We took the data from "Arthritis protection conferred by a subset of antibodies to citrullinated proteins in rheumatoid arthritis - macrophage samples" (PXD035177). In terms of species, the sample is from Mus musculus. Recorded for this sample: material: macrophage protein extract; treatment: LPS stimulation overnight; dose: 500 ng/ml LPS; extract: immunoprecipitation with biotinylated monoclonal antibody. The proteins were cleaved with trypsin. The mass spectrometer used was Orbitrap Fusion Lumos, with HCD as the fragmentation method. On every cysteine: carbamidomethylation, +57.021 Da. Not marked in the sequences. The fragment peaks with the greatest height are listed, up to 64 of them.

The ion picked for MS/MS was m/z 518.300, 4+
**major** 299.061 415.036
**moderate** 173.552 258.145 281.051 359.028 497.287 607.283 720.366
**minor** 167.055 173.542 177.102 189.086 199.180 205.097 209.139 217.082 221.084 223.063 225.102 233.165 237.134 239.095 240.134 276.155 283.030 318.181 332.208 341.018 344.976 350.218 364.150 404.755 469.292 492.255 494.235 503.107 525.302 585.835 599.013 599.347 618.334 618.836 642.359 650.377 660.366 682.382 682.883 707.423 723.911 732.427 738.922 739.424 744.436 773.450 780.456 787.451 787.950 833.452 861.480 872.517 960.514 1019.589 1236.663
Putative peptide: HVLFPLKSEFVILRDEK 0.99
Modified residues: none; Chemical formula: C98H156N24O25; Theoretical neutral mass: 2069.1673 Da; Species: Mus musculus; Measured neutral mass: 2069.171 Da; Order taken from the database: H1-V2, S8-E9, L13-D15, E16-K17
Ions assigned: a2 (209.139), b2 (237.134), y2-18 (258.145), y2 (276.155), b3-18 (332.208), b3 (350.218), SEF internal (364.150), a4 (469.292), b4 (497.287), y13(3+) (525.302), b15(3+) (599.013), b15(3+) iso1 (599.347), y10(2+) (618.334), y10(2+) iso1 (618.836), y5-18 (642.359), y5 (660.366), y11(2+) (682.382), y11(2+) iso1 (682.883), b6 (707.423), y12(2+) (738.922), y12(2+) iso1 (739.424), y6 (773.450), y13(2+) (787.451), y13(2+) iso1 (787.950), y7 (872.517), y8 (1019.589)